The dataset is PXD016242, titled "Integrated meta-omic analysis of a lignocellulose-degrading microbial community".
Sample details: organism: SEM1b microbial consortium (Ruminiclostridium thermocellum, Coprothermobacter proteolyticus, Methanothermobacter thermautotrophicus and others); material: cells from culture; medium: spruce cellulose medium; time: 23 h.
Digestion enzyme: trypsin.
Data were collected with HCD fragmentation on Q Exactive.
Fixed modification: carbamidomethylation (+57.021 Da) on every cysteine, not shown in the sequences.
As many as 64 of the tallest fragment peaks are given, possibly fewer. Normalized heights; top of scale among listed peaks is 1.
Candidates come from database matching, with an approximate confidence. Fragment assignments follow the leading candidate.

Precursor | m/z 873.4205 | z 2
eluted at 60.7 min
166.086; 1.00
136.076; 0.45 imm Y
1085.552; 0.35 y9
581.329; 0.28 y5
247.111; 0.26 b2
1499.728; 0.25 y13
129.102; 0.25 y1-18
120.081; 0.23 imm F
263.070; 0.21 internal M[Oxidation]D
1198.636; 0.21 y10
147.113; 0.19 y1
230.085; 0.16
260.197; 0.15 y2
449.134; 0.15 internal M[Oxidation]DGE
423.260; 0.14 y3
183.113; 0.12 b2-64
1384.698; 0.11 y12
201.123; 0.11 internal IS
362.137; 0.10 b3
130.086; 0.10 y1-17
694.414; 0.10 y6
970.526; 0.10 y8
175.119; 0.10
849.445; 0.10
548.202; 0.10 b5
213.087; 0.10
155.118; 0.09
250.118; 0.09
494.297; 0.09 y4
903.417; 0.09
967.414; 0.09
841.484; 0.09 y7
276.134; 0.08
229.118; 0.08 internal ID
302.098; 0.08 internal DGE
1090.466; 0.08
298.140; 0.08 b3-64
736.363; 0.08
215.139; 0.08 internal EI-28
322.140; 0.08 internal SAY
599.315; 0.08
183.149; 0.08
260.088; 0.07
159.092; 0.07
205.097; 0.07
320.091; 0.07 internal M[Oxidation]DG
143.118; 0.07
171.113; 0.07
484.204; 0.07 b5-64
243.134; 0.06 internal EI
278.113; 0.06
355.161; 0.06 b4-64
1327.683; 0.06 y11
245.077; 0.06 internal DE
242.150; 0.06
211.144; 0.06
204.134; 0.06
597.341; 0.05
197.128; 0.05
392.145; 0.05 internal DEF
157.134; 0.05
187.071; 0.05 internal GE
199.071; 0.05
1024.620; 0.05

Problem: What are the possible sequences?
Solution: VM[Oxidation]DGEIDEFISAYLK
Est. probability: 0.99

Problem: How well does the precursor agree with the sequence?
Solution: Using the theoretical m/z of 873.4188, one obtains an error of +2.0 ppm.

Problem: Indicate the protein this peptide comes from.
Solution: Peptide chain release factor 2 (prfB, L7VLT0, Thermoclostridium stercorarium), residues 320 to 334.

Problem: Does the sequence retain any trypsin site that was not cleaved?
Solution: Count: 0.

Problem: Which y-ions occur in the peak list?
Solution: y1, y2, y3, y4, y5, y6, y7, y8, y9, y10, y11, y12 and y13.